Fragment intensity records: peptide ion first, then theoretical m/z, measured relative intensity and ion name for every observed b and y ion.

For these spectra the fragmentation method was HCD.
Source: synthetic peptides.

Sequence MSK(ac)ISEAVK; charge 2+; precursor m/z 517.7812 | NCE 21
147.113	31	y1+
219.080	36	b2+
246.181	7	y2+
317.218	9	y3+
389.185	47	b3+
408.745	56	y7++
446.261	8	y4+
452.261	60	y8++
502.269	32	b4+
533.293	86	y5+
589.301	4	b5+
646.377	100	y6+
718.344	2	b6+
789.381	8	b7+
816.483	67	y7+
888.450	14	b8+
903.515	78	y8+

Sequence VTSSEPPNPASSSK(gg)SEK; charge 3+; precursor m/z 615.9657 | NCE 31
147.113	2	y1+
201.123	11	b2+
363.187	2	y3+
504.230	3	b5+
517.759	13	y9++
574.781	1	y10++
601.283	2	b6+
605.325	1	y4+
623.307	4	y11++
671.833	100	y12++
692.357	3	y5+
779.389	6	y6+
779.871	1	y14++
812.378	11	b8+
823.387	5	y15++
866.421	23	y7+
873.911	2	y16++
937.458	4	y8+
1034.511	17	y9+
1148.554	1	y10+
1245.607	4	y11+
1342.660	2	y12+

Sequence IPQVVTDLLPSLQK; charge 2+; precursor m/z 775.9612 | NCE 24
147.113	3	y1+
211.144	7	b2+
275.171	5	y2+
339.203	9	b3+
388.255	2	y3+
438.271	19	b4+
475.287	2	y4+
537.340	17	b5+
572.340	41	y5+
638.387	4	b6+
670.893	7	y12++
685.424	11	y6+
719.419	100	y13++
753.414	8	b7+
798.508	9	y7+
866.498	13	b8+
913.535	9	y8+
979.582	16	b9+
1014.583	32	y9+
1113.651	31	y10+
1163.667	1	b11+
1212.720	15	y11+
1276.751	2	b12+
1340.778	11	y12+
1404.810	1	b13+
1437.831	1	y13+

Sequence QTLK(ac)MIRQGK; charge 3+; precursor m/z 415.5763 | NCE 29
147.113	10	y1+
204.134	6	y2+
244.651	4	y4++
301.193	13	y5++
332.193	3	y3+
343.198	3	b3+
366.713	54	y6++
451.766	100	y7++
488.294	20	y4+
508.308	43	y8++
549.808	29	b9++
558.832	9	y9++
601.378	24	y5+
732.419	31	y6+
757.428	1	b6+
902.524	10	y7+

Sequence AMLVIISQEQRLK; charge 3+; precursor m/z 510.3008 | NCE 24
147.113	1	y1+
203.085	19	b2+
316.169	8	b3+
415.237	2	b4+
444.749	3	y7++
501.291	10	y8++
557.833	36	y9++
607.367	47	y10++
663.909	100	y11++
729.429	8	y12++
888.490	4	y7+
1001.574	2	y8+